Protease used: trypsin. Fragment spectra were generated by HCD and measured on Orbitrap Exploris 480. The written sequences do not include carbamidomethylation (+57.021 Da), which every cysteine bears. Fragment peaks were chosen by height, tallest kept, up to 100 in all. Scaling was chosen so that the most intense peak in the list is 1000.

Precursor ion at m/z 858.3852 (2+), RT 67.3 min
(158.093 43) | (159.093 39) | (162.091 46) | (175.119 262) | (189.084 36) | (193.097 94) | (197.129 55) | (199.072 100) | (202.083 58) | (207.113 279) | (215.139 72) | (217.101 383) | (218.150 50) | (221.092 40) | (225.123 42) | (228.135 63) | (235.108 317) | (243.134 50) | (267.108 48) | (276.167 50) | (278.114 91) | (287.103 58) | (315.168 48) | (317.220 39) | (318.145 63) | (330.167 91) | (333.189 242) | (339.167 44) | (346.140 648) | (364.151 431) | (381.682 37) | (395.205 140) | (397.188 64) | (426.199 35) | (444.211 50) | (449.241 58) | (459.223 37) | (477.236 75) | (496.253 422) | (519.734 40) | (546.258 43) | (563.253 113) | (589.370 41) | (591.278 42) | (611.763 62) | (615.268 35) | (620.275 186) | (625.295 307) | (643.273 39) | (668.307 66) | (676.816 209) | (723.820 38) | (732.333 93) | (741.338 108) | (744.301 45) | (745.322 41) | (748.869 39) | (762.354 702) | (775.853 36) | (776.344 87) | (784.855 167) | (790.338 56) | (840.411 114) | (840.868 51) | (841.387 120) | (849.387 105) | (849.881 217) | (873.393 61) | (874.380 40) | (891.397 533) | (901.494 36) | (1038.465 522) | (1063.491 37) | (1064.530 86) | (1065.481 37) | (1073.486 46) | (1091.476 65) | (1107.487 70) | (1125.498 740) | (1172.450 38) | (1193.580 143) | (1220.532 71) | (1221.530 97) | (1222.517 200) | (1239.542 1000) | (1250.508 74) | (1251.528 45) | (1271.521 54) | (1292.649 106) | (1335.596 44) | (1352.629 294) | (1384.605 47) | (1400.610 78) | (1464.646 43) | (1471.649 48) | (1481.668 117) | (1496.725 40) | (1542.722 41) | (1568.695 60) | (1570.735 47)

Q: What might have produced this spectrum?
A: FSELNSFEHEYGTR
Chance of being right: 99%

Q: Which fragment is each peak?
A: y1-NH3 (158.093), y1 (175.119), internal YG-CO (193.097), internal NS (202.083), a2 (207.113), internal EL-CO (215.139), b2-H2O (217.101), internal YG (221.092), internal EL-H2O (225.123), internal LN (228.135), b2 (235.108), internal EL (243.134), internal EH (267.108), y2 (276.167), internal LNS (315.168), internal SEL (330.167), y3 (333.189), b3-H2O (346.140), b3 (364.151), internal SELN (444.211), a4 (449.241), b4-H2O (459.223), b4 (477.236), y4 (496.253), y8^2+ (519.734), y9^2+ (563.253), b5 (591.278), y10-NH3^2+ (611.763), y10^2+ (620.275), y5 (625.295), y11-NH3^2+ (668.307), y11^2+ (676.816), y12-H2O^2+ (732.333), y12^2+ (741.338), y6-NH3 (745.322), y6 (762.354), y13-H2O^2+ (775.853), y13-NH3^2+ (776.344), y13^2+ (784.855), parent-H2O^2+ (849.387), parent-NH3^2+ (849.881), y7-H2O (873.393), y7 (891.397), y8 (1038.465), a9 (1063.491), b9 (1091.476), y9-H2O (1107.487), y9 (1125.498), b10 (1220.532), y10-H2O (1221.530), y10-NH3 (1222.517), y10 (1239.542), y11-NH3 (1335.596), y11 (1352.629), y12-NH3 (1464.646), y12 (1481.668), y13 (1568.695)

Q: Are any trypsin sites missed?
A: Missed sites: 0.

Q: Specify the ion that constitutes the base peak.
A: m/z: 1239.542 | Ion: y10 | Description: the last 10 residues (NSFEHEYGTR), charge 1+